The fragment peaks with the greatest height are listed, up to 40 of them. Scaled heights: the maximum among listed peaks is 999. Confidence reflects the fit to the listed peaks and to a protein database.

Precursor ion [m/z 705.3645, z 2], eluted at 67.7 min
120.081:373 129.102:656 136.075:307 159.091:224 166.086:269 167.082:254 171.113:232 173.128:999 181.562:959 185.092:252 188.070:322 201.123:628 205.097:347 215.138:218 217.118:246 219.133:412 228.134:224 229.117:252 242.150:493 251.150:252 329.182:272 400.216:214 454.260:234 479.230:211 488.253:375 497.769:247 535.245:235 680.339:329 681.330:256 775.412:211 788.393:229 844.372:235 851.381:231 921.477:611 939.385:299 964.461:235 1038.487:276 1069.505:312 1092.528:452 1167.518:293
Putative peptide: SPC(+57.02)HIQQIGAVSL
Confidence in the match: 90%
Mods: carbamidomethylation on C3
Elemental formula: C60H100N18O19S
Theoretical neutral mass: 1408.7133 Da
Backbone bonds with an ion: 5 of 12
Precursor neutral mass: 1408.714 Da
Interpreted peaks:
120.081 373 ?
129.102 656 ?
136.075 307 ?
159.091 224 ?
166.086 269 ?
167.082 254 b2-H2O+
171.113 232 ?
173.128 999 ?
181.562 959 ?
185.092 252 b2+
188.070 322 ?
201.123 628 y2-H2O+
205.097 347 ?
215.138 218 ?
217.118 246 ?
219.133 412 y2+
228.134 224 ?
229.117 252 ?
242.150 493 ?
251.150 252 ?
329.182 272 ?
400.216 214 ?
454.260 234 ?
479.230 211 ?
488.253 375 ?
497.769 247 ?
535.245 235 ?
680.339 329 ?
681.330 256 ?
775.412 211 ?
788.393 229 ?
844.372 235 ?
851.381 231 b7+
921.477 611 ?
939.385 299 ?
964.461 235 b8+
1038.487 276 ?
1069.505 312 ?
1092.528 452 b10+
1167.518 293 ?

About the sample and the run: Biological source: Homo sapiens. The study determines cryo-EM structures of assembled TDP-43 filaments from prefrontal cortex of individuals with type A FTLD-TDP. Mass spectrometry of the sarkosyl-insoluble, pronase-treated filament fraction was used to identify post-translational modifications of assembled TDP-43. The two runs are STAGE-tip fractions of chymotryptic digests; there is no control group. Enzyme: chymotrypsin. Instrument: Orbitrap Eclipse; fragmentation: HCD.